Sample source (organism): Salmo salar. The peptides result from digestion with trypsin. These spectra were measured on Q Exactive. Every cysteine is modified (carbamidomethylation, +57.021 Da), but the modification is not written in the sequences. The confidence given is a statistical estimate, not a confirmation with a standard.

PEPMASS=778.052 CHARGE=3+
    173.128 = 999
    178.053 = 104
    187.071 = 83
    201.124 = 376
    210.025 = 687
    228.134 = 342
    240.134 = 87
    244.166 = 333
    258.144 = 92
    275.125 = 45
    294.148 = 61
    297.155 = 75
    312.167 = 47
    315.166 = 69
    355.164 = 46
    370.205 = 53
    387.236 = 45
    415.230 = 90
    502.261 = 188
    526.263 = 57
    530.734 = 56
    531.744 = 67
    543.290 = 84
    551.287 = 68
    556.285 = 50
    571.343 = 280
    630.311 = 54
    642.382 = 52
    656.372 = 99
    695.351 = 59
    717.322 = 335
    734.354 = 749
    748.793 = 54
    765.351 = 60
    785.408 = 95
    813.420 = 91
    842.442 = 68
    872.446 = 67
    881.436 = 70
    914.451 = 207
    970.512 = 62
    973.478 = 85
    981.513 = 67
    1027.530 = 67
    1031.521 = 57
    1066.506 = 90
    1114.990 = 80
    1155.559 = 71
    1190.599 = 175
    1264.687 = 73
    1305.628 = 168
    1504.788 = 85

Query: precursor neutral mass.
2331.134 Da = 3 × (m/z − 1.00728).

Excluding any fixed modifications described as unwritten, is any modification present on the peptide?
Modifications to report: none.

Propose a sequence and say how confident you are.
SLGEGQGQAAKDYIEELQGNPK, near certain, 99%

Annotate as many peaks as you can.
- a(2), 173.128
- int GE, 187.071
- b(2), 201.124
- b(3)-H2O, 240.134
- y(2), 244.166
- b(3), 258.144
- int AKD, 315.166
- y(4), 415.230
- y(5)-NH3, 526.263
- y(5), 543.290
- y(6), 656.372
- b(15)-H2O(2+), 765.351
- y(7), 785.408
- y(16)-NH3(2+), 872.446
- y(8), 914.451
- y(18)(2+), 973.478
- b(11), 1027.530
- y(20)(2+), 1066.506
- y(10), 1190.599
- b(13), 1305.628
- y(13), 1504.788

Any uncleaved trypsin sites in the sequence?
1 (after K11).

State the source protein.
Apolipoprotein A-II (apoa2, A0A1S3N7Q2), residues 61 to 82.